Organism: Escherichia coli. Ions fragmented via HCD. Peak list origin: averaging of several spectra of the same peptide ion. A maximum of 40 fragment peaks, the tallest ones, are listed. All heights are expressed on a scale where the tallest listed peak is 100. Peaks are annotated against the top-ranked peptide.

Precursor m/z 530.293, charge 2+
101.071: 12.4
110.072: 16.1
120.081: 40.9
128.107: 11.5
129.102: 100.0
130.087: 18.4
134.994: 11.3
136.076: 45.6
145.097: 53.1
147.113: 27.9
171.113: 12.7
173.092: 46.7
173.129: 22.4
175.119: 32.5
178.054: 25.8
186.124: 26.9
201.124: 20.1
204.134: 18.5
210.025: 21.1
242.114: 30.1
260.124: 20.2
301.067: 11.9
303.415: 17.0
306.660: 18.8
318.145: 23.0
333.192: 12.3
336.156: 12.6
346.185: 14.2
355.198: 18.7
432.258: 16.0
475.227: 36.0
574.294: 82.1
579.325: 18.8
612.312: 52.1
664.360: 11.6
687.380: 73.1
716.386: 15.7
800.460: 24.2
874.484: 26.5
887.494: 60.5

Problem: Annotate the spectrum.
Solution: {"a2": 145.097, "b2": 173.092, "internal SL-CO": 173.129, "y1": 175.119, "internal SL": 201.124, "b3-H2O": 242.114, "b3": 260.124, "y3": 346.185, "b4-H2O": 355.198, "y4": 475.227, "y5": 574.294, "y6": 687.380, "y7": 800.460, "y8": 887.494}

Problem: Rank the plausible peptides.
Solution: TASLLVENGR - 99%

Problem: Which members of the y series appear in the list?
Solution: y1, y3, y4, y5, y6, y7 and y8.

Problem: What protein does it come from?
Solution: Outer membrane protein assembly factor BamC (bamC, P0A903), residues 103 to 112.

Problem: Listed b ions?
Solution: b2 and b3.